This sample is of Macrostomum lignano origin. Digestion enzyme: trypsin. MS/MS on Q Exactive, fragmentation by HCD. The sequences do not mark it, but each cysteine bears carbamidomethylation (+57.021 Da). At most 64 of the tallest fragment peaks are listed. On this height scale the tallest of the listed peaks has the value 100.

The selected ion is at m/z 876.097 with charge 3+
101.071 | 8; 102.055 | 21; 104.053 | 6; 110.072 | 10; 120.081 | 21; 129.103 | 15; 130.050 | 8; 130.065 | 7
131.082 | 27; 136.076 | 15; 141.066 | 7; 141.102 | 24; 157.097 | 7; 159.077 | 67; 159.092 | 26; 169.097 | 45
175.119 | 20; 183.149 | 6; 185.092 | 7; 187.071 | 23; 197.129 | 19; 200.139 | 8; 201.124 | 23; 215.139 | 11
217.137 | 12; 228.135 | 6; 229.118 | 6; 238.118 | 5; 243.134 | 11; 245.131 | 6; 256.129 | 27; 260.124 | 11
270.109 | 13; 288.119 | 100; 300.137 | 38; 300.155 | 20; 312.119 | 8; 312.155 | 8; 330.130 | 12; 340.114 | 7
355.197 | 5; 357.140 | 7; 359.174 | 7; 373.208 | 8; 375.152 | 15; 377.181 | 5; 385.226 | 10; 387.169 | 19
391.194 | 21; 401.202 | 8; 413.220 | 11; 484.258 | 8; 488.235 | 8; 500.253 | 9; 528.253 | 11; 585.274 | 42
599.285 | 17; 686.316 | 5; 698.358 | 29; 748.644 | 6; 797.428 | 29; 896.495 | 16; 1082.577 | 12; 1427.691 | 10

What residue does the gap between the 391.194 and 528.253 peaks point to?
Observed difference: 137.059. Matching residue: histidine (H). Residue mass: 137.059.

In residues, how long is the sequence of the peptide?
Length: 24 residues.

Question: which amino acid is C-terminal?
It is arginine (R).

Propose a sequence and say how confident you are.
  TGEISPAMIADIGCQWVVLGHSER	firm

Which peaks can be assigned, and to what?
Q immonium 101.071 | E immonium 102.055 | M immonium 104.053 | H immonium 110.072 | a2 131.082 | b2-H2O 141.066 | internal PA-CO 141.102 | internal SP-CO 157.097 | b2 159.077 | W immonium 159.092 | internal PA 169.097 | y1 175.119 | internal SP 185.092 | internal GE 187.071 | internal IS 201.124 | internal EI-CO 215.139 | internal MI-CO 217.137 | internal DI 229.118 | internal SPA-H2O 238.118 | internal EI 243.134 | internal MI 245.131 | internal SPA 256.129 | a3 260.124 | b3-H2O 270.109 | b3 288.119 | internal PAM 300.137 | internal GEI 300.155 | a4 373.208 | internal WVV 385.226 | internal SPAM 387.169 | y3 391.194 | b4 401.202 | internal PAMI 413.220 | internal PAMIA 484.258 | b5 488.235 | y4 528.253 | y5 585.274 | internal PAMIAD 599.285 | y6 698.358 | y7 797.428 | y8 896.495 | y9 1082.577 | y12 1427.691